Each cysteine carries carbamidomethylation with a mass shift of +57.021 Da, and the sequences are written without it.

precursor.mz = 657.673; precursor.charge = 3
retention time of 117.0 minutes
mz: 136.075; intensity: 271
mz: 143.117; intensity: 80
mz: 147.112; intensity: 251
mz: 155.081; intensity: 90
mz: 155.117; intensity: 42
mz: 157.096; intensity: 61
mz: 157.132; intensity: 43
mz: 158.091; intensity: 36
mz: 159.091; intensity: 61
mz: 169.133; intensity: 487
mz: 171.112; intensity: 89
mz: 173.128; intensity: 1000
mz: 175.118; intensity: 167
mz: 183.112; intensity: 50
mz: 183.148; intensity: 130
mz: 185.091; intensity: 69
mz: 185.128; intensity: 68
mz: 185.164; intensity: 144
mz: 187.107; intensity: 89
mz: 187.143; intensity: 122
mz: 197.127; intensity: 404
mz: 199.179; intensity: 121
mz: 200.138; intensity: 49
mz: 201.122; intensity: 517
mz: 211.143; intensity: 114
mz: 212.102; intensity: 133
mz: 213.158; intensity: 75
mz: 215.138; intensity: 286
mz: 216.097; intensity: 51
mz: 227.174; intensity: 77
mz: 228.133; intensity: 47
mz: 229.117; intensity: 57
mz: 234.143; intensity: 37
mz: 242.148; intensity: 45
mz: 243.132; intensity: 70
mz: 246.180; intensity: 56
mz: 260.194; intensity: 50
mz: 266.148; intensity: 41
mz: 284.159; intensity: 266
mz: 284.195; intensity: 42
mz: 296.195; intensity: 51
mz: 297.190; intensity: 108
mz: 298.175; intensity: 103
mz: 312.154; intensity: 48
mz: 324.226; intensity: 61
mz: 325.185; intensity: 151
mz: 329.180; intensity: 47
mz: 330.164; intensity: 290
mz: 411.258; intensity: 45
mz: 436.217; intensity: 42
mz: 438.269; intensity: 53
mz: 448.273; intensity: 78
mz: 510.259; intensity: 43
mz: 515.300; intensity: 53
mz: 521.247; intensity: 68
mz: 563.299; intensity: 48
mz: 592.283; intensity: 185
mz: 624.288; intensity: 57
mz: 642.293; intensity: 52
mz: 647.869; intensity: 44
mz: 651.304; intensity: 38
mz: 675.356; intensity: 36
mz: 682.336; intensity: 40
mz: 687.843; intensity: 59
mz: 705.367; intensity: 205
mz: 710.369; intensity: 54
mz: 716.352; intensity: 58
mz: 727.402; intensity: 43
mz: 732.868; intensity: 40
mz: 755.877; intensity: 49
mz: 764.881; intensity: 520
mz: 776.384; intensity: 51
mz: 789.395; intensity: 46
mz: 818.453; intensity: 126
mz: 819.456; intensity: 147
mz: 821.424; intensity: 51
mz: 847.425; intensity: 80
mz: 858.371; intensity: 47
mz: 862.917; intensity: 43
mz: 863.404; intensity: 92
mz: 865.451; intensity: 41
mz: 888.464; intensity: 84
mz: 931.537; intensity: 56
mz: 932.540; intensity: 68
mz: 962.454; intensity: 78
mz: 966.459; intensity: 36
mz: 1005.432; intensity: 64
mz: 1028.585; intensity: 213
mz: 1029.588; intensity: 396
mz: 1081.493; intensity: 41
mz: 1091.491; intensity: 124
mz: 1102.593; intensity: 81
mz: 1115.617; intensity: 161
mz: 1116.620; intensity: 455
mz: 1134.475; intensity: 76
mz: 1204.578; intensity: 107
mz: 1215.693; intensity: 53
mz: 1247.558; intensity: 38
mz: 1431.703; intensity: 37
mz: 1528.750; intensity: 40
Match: TVELPGGLLEDHFDTTVK
Confidence: firm
Chemical formula: C88H139N21O30
Theoretical neutral mass: 1969.9997 Da
Explained intensity: 35%
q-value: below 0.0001
Protein match: Aminopeptidase (ERAP1, A0A671WWW6)
Protein positions: 213-230
Organism: Sparus aurata
Interpreted peaks: 147.112 = y1 | 173.128 = a2 | 183.112 = b2-H2O | 201.122 = b2 | 212.102 = int(PGG) | 228.133 = int(GGL) | 246.180 = y2 | 284.195 = int(GLL) | 312.154 = b3-H2O | 325.185 = int(LPGG) | 330.164 = b3 | 438.269 = int(PGGLL) | 448.273 = y4 | 563.299 = y5 | 687.843 = y12++ | 710.369 = y6 | 716.352 = y13++ | 755.877 = y14-H2O++ | 764.881 = y14++ | 821.424 = y15++ | 847.425 = y7 | 962.454 = y8 | 1091.491 = y9 | 1204.578 = y10 | 1431.703 = y13 | 1528.750 = y14

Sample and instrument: The sample material stems from Sparus aurata. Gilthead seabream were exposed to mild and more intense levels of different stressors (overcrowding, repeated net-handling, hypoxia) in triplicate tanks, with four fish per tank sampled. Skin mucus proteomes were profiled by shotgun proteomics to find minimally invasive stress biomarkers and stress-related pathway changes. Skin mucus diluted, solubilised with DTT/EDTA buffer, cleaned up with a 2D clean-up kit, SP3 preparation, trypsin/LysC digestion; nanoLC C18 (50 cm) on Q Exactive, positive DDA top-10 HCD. Sample details: material: skin mucus; treatment: hypoxia. The peptides result from digestion with trypsin. The instrument was Q Exactive.